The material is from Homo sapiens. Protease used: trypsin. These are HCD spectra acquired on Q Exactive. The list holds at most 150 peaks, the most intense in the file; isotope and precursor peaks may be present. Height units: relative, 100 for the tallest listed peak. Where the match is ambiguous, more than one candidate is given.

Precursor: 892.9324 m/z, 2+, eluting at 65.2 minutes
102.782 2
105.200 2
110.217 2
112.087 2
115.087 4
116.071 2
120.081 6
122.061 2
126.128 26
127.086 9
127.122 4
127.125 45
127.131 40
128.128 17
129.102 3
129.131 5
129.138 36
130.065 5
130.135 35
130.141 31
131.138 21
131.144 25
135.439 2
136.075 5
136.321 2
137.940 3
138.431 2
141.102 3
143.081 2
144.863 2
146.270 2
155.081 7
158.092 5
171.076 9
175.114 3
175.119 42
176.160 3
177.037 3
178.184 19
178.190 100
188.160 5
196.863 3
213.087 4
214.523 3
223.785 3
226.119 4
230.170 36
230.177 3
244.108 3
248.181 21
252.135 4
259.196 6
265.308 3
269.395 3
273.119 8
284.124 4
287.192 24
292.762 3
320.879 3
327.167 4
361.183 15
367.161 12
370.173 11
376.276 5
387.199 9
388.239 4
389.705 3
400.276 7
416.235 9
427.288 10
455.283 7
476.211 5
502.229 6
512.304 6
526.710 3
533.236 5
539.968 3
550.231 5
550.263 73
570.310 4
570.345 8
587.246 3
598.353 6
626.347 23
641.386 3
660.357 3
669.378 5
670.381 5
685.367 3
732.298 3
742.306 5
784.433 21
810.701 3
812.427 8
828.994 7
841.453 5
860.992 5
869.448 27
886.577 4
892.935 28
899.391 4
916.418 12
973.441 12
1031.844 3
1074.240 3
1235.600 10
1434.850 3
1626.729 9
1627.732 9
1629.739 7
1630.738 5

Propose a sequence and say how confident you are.
(+229.16)-GPAGNWGPPGDYPDR, 0.99

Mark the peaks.
550.26 y4+, 127.13 reporter, 175.12 y1+, 127.13 reporter, 230.17 tag ion, 129.14 reporter, 130.14 reporter, 130.14 reporter, 892.94 precursor++, 869.45 b7+, 126.13 reporter, 131.14 reporter, 287.19 b1+, 626.35 b5+, 131.14 reporter, 784.43 a6+, 128.13 reporter, 367.16 internal PPGD, 973.44 y9+, 916.42 y8+, 370.17 y3-NH3+, 1235.60 b11+, 427.29 a3+, 387.20 y3+, 812.43 b6+, 273.12 y2-NH3+, 455.28 b3+, 598.35 a5+, 512.30 b4+, 259.20 a1+, 129.13 reporter, 841.45 a7+, 533.24 y4-NH3+, 136.08 immonium Y, 158.09 y1-NH3+, 899.39 y8-NH3+, 252.14 internal GPP, 226.12 internal PAG, 127.12 reporter, 112.09 immonium R-NH3

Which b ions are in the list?
b1, b3, b4, b5, b6, b7 and b11.

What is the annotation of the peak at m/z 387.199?
mz=387.199; ion=y3+; description=the last 3 residues (PDR), charge 1+